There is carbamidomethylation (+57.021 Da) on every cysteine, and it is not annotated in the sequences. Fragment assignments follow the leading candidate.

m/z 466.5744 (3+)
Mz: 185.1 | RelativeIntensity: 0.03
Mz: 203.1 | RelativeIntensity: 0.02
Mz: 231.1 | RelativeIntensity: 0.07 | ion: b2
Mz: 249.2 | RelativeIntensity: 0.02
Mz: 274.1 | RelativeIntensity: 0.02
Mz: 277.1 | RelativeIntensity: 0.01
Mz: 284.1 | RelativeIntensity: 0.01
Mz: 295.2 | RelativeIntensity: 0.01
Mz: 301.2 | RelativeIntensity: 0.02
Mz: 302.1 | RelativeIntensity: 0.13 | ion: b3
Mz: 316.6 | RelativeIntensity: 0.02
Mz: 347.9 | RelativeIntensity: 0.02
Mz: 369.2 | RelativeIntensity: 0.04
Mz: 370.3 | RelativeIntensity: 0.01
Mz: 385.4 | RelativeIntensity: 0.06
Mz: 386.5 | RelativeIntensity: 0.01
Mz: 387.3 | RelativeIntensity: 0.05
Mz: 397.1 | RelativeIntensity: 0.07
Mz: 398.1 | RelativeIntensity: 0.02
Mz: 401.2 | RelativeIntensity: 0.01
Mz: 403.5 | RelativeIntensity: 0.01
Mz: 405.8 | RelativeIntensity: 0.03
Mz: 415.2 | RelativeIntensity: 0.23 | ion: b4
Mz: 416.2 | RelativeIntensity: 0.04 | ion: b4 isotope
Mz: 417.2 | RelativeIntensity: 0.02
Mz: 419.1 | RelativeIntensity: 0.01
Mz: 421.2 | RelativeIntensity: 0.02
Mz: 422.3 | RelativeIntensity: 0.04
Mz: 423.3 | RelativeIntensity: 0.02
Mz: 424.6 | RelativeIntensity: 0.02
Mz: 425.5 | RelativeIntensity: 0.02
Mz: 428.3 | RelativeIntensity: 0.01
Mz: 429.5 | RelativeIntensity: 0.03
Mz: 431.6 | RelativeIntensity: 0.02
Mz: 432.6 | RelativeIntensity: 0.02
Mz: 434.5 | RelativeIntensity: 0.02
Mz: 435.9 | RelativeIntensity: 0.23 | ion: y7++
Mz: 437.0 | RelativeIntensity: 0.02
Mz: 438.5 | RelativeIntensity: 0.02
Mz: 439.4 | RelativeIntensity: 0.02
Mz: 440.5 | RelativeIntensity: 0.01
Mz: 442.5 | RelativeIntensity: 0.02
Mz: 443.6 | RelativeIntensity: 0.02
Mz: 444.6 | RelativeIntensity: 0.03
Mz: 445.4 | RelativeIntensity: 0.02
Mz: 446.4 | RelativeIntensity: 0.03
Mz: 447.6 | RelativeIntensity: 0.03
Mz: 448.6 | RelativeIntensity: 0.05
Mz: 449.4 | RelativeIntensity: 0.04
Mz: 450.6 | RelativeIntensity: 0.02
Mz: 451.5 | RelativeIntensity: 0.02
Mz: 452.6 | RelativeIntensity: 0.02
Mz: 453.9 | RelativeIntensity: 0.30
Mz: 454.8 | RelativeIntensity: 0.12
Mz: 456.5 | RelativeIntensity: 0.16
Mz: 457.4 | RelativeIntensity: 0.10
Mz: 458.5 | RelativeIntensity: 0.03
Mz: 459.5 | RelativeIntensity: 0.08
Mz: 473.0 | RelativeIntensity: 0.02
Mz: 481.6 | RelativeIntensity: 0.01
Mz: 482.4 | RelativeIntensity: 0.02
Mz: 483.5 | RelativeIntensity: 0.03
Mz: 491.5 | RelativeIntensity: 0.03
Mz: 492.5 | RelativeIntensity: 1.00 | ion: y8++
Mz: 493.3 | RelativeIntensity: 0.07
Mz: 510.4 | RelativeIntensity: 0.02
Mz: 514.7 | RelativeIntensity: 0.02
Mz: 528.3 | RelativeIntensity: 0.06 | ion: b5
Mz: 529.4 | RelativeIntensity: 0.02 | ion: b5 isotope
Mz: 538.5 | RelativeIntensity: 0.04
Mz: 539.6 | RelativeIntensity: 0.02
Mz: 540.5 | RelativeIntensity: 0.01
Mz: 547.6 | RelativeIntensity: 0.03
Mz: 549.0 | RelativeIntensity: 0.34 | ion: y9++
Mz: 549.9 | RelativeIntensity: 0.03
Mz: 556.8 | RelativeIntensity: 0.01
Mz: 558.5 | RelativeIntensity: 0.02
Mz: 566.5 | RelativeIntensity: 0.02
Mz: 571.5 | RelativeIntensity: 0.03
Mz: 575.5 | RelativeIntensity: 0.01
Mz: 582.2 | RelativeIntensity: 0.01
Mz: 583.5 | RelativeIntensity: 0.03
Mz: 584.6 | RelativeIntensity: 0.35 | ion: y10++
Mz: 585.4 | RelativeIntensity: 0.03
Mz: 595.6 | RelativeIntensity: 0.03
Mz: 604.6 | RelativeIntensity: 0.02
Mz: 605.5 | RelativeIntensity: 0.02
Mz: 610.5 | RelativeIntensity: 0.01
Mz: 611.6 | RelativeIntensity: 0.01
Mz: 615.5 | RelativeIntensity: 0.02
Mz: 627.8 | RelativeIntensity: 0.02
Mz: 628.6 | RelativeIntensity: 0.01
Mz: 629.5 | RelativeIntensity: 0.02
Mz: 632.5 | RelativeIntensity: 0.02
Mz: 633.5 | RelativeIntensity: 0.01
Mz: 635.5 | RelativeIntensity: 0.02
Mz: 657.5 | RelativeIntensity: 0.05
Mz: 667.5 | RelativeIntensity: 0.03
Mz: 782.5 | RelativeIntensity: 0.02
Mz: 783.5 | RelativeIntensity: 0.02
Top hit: DDAILTHPVFNR, probability 0.99
Molecular formula: C62H96N18O19
Monoisotopic mass: 1396.7099 Da
Explained intensity: 47%
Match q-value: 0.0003
Observed mass: 1396.701 Da
Residues whose order the peaks leave open: T6-R12

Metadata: Digested with trypsin. These spectra were measured on LTQ Orbitrap Velos. Fragment tolerance: 0.5 m/z.